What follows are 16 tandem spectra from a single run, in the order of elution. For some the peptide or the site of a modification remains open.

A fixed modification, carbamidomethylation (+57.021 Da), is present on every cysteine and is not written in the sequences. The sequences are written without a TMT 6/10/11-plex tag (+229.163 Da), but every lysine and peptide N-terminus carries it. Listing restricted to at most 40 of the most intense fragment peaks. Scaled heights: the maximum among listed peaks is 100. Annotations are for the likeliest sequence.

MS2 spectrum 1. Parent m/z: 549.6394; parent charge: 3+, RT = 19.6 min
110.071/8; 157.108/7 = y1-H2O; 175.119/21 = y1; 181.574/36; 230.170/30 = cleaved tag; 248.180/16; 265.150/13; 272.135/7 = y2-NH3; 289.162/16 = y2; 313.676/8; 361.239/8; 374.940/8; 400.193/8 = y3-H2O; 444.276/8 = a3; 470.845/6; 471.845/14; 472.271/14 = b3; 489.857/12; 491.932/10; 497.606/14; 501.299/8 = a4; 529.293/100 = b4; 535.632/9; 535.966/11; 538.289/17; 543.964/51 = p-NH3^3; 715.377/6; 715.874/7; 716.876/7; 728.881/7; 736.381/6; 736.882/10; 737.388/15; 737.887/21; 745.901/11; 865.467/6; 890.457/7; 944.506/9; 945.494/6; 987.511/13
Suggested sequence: GGQGPPPPRRENR
Reliability: 80%
Close rivals: something unlisted (confidence 20%)

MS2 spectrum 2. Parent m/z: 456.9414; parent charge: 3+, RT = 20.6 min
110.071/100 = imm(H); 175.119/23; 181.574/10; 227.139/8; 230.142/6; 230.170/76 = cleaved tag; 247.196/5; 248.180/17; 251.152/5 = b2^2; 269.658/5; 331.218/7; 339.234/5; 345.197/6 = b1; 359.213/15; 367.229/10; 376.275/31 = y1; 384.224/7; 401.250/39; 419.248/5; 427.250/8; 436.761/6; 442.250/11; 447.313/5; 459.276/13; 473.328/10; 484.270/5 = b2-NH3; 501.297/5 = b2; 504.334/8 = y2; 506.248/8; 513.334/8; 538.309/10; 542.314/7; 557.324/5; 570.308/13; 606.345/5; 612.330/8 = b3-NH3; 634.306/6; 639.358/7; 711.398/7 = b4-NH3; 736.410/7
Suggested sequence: DRQVHQK
Reliability: 30%
Close rivals: something unlisted (confidence 70%)

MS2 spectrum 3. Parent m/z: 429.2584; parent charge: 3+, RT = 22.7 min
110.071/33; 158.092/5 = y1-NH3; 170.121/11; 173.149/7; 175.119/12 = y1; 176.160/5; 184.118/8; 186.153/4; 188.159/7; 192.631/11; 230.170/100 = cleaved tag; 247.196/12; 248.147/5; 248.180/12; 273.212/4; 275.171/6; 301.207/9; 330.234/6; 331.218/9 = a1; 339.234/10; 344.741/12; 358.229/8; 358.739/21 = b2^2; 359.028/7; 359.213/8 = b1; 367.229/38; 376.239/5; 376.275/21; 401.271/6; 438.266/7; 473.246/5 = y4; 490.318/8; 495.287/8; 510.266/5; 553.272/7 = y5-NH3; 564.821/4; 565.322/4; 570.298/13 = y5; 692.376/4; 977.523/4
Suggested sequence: EKPPNSR
Reliability: 80%
Close rivals: something unlisted (confidence 20%)

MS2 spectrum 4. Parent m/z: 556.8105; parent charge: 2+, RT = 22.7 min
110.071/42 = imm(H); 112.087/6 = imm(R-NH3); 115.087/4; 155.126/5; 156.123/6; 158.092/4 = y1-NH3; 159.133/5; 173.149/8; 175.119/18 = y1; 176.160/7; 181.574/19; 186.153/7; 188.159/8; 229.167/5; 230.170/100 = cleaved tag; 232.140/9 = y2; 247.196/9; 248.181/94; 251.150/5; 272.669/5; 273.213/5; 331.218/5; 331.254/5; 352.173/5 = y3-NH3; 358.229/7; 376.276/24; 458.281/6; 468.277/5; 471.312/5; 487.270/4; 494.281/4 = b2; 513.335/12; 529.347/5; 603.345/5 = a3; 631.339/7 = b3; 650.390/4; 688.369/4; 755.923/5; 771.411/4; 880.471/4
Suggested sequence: YTHLHGR
Reliability: 55%
Close rivals: something unlisted (confidence 45%)

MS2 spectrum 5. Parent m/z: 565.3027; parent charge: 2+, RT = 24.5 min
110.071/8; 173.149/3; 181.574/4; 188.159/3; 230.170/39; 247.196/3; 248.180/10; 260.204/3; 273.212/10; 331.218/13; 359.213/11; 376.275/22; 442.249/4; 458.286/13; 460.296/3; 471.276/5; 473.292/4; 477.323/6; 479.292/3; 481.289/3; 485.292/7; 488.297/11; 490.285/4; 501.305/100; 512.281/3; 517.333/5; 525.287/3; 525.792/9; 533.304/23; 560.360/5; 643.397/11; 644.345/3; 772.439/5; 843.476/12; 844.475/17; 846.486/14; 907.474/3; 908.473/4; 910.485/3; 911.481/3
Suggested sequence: unassigned

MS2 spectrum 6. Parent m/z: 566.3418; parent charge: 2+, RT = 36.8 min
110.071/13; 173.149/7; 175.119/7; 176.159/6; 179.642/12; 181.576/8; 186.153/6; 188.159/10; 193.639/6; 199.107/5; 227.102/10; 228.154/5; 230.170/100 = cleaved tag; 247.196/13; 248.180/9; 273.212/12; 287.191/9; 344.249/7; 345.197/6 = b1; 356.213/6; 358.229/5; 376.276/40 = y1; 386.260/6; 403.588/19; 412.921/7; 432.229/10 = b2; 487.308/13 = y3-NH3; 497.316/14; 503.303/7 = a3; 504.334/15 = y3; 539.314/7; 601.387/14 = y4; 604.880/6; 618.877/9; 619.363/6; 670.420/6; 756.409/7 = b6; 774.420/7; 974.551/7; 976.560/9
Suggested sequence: DSVPGAK
Reliability: 65%
Close rivals: something unlisted (confidence 35%)

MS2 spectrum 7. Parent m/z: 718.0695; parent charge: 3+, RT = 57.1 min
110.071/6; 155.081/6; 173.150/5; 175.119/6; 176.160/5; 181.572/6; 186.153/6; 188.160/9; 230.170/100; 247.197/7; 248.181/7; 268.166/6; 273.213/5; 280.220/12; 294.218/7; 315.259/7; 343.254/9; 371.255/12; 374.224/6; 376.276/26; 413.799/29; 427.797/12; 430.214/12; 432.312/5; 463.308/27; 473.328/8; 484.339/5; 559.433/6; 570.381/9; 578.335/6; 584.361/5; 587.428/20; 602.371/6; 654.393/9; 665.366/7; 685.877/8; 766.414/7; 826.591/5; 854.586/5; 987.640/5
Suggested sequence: unknown

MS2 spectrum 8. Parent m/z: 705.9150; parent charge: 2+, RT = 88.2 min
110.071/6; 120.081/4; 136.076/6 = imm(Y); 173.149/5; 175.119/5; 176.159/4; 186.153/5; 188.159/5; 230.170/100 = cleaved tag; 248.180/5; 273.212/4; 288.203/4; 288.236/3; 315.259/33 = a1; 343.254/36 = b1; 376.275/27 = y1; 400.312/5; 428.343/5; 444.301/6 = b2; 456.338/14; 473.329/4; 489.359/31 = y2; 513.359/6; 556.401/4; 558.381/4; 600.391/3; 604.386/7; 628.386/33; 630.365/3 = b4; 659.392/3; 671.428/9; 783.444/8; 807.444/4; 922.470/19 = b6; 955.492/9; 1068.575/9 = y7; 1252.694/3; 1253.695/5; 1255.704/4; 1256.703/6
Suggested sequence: LTADEYLK
Reliability: 70%
Close rivals: something unlisted (confidence 30%)

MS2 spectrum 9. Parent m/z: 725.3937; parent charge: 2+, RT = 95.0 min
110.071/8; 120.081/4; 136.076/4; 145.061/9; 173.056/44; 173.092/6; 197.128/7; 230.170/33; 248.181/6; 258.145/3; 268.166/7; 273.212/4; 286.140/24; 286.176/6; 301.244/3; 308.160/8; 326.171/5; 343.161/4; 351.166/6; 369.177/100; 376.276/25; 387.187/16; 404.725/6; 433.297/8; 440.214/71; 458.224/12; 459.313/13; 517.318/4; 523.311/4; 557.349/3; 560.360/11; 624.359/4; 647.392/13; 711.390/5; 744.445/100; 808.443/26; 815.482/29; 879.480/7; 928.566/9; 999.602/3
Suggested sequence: unidentified

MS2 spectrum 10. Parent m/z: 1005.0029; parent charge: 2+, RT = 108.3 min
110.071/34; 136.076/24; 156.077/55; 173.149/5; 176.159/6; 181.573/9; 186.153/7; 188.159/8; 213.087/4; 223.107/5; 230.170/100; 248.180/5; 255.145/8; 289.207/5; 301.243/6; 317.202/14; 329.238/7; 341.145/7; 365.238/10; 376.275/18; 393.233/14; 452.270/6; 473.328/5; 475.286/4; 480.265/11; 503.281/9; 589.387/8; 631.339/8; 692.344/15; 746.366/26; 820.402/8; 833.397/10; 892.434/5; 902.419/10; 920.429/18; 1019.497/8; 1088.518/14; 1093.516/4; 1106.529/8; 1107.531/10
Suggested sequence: unknown

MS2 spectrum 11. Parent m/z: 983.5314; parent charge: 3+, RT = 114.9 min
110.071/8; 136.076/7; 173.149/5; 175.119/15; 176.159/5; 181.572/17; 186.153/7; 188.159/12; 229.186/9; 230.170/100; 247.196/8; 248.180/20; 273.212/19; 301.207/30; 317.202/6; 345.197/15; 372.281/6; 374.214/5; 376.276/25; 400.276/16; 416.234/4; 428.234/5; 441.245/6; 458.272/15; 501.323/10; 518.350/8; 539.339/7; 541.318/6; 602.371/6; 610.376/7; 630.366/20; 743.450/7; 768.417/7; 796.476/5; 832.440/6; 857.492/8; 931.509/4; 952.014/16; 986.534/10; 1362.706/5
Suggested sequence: unidentified

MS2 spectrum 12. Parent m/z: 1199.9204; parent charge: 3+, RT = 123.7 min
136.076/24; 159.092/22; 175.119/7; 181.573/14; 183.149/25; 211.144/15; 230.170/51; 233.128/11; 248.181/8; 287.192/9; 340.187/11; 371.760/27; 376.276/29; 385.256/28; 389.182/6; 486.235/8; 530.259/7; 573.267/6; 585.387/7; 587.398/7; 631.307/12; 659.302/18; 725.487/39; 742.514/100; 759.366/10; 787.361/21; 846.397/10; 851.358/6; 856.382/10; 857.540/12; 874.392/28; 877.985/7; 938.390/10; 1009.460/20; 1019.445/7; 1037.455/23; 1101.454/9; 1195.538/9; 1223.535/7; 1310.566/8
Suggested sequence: no peptide assigned
Seems to contain ions of: GM[Oxidation]CEQSYWSPLEEPPYQSPLDDPLRK, 3+, precursor 1199.59. Ions: y1 376.276, y4 742.514, b5 851.358, y5 857.540, b6 938.390, b7 1101.454

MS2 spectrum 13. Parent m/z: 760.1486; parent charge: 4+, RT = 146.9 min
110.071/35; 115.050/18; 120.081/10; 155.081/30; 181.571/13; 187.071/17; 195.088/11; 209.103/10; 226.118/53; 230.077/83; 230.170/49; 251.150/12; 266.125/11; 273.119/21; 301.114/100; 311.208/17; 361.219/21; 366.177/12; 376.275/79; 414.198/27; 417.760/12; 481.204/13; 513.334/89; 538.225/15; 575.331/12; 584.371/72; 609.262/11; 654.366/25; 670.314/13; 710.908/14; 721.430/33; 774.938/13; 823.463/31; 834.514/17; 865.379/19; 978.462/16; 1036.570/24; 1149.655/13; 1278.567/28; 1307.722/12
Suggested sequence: unknown

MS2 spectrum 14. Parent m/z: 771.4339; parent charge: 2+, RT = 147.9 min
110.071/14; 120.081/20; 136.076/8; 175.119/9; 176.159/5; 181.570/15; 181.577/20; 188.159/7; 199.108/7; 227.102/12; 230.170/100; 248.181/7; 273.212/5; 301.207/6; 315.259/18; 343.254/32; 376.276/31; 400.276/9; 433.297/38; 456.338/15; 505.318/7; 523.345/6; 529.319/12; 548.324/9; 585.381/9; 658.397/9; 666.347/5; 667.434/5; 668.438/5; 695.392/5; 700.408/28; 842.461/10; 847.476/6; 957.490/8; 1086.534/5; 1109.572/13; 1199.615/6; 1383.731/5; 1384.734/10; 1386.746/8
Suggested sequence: no peptide assigned

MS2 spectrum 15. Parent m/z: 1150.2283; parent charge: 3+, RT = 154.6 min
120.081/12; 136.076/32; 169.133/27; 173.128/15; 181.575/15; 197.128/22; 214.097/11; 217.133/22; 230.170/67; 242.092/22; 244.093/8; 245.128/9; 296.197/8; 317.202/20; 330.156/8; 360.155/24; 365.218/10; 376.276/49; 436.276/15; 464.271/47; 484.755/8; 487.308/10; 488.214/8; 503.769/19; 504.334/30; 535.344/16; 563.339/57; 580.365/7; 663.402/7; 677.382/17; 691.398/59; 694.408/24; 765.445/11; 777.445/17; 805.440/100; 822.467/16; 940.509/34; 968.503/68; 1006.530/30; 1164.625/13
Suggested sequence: not identified

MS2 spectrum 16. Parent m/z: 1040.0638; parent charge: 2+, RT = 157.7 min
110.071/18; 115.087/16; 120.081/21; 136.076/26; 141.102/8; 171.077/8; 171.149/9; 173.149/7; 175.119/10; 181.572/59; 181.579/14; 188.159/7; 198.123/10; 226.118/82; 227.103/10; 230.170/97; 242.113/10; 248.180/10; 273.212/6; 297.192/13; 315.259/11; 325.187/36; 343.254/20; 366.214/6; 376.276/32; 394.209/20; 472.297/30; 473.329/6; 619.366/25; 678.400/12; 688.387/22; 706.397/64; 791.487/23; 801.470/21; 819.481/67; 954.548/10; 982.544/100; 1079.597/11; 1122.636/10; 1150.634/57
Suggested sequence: no reliable match

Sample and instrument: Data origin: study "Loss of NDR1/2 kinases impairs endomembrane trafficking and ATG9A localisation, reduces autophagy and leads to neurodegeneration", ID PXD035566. Source organism: Mus musculus. Hippocampus lysis, trypsin digestion, TMT 10-plex labelling, pooling, C18 cleanup, sequential TiO2/Fe-NTA phosphoenrichment (flow-through for total proteome), high-pH reversed-phase fractionation; DDA on Orbitrap Eclipse with HCD MS2 or SPS MS3. Experimental condition: strain: C57BL/6J background; material: hippocampus; time: postnatal day 20; extract: total proteome (phospho-enrichment flow-through), high-pH reversed-phase fraction; tmt mix: 5 control and 5 Ndr1/2 double knockout hippocampi; fraction: high-pH fraction 4. For digestion, trypsin was used. Tandem mass spectra were obtained on Orbitrap Eclipse by means of HCD fragmentation.